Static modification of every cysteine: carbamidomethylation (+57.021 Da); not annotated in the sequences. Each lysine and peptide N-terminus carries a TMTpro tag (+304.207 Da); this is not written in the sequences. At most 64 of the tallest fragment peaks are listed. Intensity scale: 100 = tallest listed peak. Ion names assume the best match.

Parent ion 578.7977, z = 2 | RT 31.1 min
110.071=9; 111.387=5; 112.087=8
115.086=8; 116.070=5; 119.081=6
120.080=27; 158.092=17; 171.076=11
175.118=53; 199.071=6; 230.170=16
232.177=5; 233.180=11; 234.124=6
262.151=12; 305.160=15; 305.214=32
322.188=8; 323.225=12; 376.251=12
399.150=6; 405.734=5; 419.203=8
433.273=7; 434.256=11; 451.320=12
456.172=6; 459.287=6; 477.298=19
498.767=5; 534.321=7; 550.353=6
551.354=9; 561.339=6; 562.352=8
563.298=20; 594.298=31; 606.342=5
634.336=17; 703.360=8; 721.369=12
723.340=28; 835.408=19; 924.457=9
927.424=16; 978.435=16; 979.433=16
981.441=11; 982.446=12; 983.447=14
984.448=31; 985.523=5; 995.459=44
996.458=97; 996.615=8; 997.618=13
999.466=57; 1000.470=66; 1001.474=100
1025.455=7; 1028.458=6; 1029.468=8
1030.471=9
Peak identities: [(112.087, "imm. R-NH3"), (120.080, "imm. F"), (158.092, "y1-NH3"), (175.118, "y1"), (305.160, "y2-NH3"), (305.214, "cleaved tag"), (322.188, "y2"), (419.203, "y3-NH3"), (434.256, "b1"), (563.298, "b2"), (594.298, "y5"), (606.342, "a3"), (634.336, "b3"), (703.360, "b4-H2O"), (721.369, "b4"), (723.340, "y6"), (835.408, "b5")]
Ranked matches: {"EEASNFR": "very high"}
Modified residues: only the fixed ones | Explained intensity: 29% | Bonds covered: 6 of 6 | Source protein: Proteasome subunit alpha type-3 (PSMA3, P25788) | Organism: Homo sapiens | Measured neutral mass: 1155.581 Da

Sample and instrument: The sample material stems from Homo sapiens. Proteolysis was carried out with trypsin. MS/MS on Orbitrap Exploris 480, fragmentation by HCD.